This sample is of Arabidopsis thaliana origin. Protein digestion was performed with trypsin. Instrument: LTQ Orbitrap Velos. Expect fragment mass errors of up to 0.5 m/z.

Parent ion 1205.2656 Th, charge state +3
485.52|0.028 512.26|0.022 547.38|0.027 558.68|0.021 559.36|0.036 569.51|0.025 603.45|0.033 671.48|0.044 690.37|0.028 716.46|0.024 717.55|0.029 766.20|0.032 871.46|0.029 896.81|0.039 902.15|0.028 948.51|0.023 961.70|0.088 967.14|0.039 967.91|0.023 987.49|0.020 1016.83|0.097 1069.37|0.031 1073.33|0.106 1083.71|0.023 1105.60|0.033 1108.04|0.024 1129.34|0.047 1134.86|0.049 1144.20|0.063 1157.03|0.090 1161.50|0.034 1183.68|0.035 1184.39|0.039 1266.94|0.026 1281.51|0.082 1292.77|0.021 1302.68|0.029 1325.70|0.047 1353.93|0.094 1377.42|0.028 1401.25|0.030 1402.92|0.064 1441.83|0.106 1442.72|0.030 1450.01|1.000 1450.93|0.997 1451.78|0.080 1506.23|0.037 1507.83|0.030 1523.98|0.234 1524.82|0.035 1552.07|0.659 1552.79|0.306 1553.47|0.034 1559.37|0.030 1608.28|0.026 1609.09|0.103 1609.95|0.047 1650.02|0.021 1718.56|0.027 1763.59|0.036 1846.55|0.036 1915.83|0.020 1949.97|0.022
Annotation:
m/z 603.45: y5+
m/z 1292.77: y11+
m/z 1266.94: y21++
m/z 1401.25: y24++
m/z 1450.01: y25++
m/z 1552.07: y27++
m/z 1608.28: y28++
m/z 512.26: b4+
m/z 569.51: b5+
m/z 716.46: b6+
m/z 1183.68: b11+
m/z 1506.23: b26++
Proposed peptide: VLWIGFPPTATQC[Carbamidomethyl]NDEQ[Deamidated]ILHNAMILFGEIER (prob. 30%); alternatively VLWIGFPPTATQ[Deamidated]C[Carbamidomethyl]NDEQILHNAMILFGEIER (prob. 30%); alternatively VLWIGFPPTATQC[Carbamidomethyl]N[Deamidated]DEQILHNAMILFGEIER (prob. 25%); alternatively something unlisted (prob. 15%)
The fragments leave the site open.
Measured neutral mass: 3612.775 Da